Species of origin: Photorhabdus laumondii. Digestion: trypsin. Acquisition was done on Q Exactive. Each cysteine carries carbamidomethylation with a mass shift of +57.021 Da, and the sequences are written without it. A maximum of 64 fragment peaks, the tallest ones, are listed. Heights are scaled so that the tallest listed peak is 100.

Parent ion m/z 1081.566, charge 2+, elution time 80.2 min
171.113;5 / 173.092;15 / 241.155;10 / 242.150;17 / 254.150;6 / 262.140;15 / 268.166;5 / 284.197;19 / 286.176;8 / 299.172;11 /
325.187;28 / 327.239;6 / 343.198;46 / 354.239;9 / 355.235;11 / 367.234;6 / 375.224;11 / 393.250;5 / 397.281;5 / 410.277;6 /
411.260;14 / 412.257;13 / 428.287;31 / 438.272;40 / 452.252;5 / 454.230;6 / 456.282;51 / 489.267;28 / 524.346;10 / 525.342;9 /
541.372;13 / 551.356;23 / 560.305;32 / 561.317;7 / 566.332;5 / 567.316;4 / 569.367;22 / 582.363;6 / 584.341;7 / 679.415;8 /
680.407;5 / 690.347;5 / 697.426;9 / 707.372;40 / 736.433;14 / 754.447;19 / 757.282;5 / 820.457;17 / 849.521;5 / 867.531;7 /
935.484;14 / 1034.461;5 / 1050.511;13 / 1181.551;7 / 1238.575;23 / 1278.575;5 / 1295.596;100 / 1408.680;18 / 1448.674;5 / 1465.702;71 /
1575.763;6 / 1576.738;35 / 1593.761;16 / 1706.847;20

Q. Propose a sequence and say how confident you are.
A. TALGLLQGIGGMDDIFANLDK - very strong, 99%

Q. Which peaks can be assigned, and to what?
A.
  171.113 LG internal
  173.092 b2
  242.150 LQ internal
  262.140 y2
  268.166 b3-H2O
  284.197 LGL internal
  286.176 b3
  299.172 LQG internal
  325.187 b4-H2O
  343.198 b4
  355.235 LLQ internal
  375.224 y3
  397.281 LGLL internal
  412.257 GLLQ internal
  428.287 a5
  438.272 b5-H2O
  456.282 b5
  489.267 y4
  541.372 a6
  551.356 b6-H2O
  560.305 y5
  561.317 y5 isotope
  569.367 b6
  679.415 b7-H2O
  680.407 b7-H2O isotope
  690.347 y6-NH3
  697.426 b7
  707.372 y6
  736.433 b8-H2O
  754.447 b8
  820.457 y7
  849.521 b9-H2O
  867.531 b9
  935.484 y8
  1050.511 y9
  1181.551 y10
  1238.575 y11
  1278.575 y12-NH3
  1295.596 y12
  1408.680 y13
  1448.674 y14-NH3
  1465.702 y14
  1575.763 y15-H2O
  1576.738 y15-NH3
  1593.761 y15
  1706.847 y16

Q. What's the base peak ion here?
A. m/z 1295.596 is assigned as y12, that is, the last 12 residues (GGMDDIFANLDK), charge 1+.

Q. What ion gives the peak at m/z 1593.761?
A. m/z: 1593.761 | Ion: y15 | Description: the last 15 residues (QGIGGMDDIFANLDK), charge 1+